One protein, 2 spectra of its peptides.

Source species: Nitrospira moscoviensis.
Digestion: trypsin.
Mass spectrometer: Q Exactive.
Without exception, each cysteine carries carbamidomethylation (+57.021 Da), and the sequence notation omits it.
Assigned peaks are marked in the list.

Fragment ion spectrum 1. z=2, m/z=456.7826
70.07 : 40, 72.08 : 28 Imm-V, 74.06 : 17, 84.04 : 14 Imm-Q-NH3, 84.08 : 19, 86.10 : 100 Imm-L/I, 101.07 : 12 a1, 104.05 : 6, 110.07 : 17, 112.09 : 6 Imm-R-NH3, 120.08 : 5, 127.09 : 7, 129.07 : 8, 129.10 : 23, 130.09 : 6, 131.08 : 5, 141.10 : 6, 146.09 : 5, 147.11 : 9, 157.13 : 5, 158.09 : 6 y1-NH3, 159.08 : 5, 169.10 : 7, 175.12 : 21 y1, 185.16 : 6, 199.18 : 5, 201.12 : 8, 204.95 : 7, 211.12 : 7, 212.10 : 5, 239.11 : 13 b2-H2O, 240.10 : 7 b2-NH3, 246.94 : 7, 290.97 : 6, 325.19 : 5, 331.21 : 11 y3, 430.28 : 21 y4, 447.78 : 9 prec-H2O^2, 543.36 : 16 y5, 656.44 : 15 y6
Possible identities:
1) QQIIVGVR: almost certain

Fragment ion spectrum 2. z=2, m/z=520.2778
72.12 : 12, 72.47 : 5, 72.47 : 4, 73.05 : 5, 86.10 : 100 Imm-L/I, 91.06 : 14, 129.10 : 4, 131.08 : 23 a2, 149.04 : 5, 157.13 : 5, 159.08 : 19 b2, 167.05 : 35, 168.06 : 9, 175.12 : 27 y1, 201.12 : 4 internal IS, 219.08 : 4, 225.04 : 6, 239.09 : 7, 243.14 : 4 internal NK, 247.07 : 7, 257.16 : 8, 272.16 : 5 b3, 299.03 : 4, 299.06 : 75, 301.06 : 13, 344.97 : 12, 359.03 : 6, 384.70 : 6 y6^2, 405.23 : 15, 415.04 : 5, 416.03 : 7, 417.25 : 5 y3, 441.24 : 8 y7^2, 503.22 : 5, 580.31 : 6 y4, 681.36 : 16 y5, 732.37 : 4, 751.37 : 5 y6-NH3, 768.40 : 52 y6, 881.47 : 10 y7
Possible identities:
1) SAISTYNKR: almost certain

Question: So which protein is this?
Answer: Putative Outer membrane efflux protein (NITMOv2_3577, A0A0K2GGL0).

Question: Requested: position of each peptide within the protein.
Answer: SAISTYNKR (401-409), QQIIVGVR (425-432).

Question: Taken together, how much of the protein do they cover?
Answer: The peptides include 17 of the 520 residues of the protein (3%).